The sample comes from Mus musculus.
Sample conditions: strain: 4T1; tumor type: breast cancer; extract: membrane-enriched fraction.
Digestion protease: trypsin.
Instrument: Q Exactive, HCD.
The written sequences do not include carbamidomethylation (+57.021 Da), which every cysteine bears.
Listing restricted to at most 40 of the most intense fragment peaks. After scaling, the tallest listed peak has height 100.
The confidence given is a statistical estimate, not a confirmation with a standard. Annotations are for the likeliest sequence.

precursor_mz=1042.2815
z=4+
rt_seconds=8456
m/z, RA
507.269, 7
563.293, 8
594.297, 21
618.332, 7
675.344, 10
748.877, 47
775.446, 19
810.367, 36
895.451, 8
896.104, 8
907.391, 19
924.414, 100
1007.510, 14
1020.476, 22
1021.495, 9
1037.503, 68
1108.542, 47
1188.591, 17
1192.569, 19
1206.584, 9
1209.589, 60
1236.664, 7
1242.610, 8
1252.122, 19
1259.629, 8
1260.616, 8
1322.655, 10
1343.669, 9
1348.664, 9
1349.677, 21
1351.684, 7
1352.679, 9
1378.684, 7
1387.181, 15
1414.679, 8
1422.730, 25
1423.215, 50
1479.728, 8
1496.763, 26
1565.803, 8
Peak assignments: 507.269 (y4) | 563.293 (internal PTNLH) | 594.297 (y5) | 618.332 (b12++) | 675.344 (b13++) | 748.877 (b14++) | 775.446 (b8) | 810.367 (y7) | 907.391 (y8-NH3) | 924.414 (y8) | 1020.476 (y9-NH3) | 1021.495 (b19-NH3++) | 1037.503 (y9) | 1108.542 (y10) | 1192.569 (y11-NH3) | 1209.589 (y11) | 1242.610 (b23-H2O++) | 1322.655 (y12) | 1349.677 (b13) | 1351.684 (b25++) | 1378.684 (b26-NH3++) | 1387.181 (b26++) | 1422.730 (b27++) | 1479.728 (b14-NH3) | 1496.763 (b14)
Interpretation: AALPSHVVTMLDNFPTNLHPMSQLSAAITALNSESNFAR [90%]
Formula: C182H289N51O57S2; Theoretical neutral mass: 4165.0725 Da; Error: +5.9 ppm; Bond coverage: 14 of 38; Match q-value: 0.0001; Source protein: Citrate synthase, mitochondrial (Cs, Q9CZU6); Location: 145-183; Taxon: Mus musculus; Precursor neutral mass: 4165.097 Da